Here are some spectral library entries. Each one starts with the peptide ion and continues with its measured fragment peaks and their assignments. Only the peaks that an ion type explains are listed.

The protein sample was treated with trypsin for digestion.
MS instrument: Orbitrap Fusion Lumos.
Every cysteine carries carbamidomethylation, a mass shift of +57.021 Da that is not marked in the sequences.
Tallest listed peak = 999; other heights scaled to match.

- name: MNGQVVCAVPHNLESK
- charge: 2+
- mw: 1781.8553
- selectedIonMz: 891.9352
peak         MZ           Abund        ion
---------------------------------------------------
1            104.053      58           M immonium
2            172.071      22           NG internal
3            186.087      70           GQ internal
4            200.139      28           QV-CO internal
5            207.124      23           PH-CO internal
6            228.134      28           QV internal
7            229.063      32           b2-NH3
8            232.074      21           CA internal
9            234.144      70           y2
10           235.118      97           PH internal
11           246.090      112          b2
12           285.155      65           GQV internal
13           300.130      126          NGQ internal
14           303.111      109          b3
15           331.142      69           VCA internal
16           345.178      43           y3-H2O
17           349.160      89           PHN internal
18           399.199      84           NGQV internal
19           403.173      32           a4
20           413.159      43           b4-H2O
21           414.142      101          b4-NH3
22           430.210      39           VVCA internal
23           431.169      127          b4
24           462.244      94           PHNL internal
25           476.272      34           y4
26           494.233      24           HNLE internal
27           502.243      38           a5
28           513.211      73           b5-NH3
29           530.237      69           b5
30           573.284      25           y5-NH3
31           590.312      136          y5
32           591.287      162          PHNLE internal
33           612.279      29           b6-NH3
34           678.320      50           PHNLES internal
35           727.372      97           y6
36           806.409      72           y7-H2O
37           807.406      74           y7-H2O+i
38           824.423      999          y7
39           843.345      21           b8-NH3
40           923.486      88           y8
41           994.524      87           y9
42           1137.529     33           y10-NH3
43           1154.558     246          y10
44           1253.626     249          y11
45           1352.691     87           y12
Chance of being right: 0.99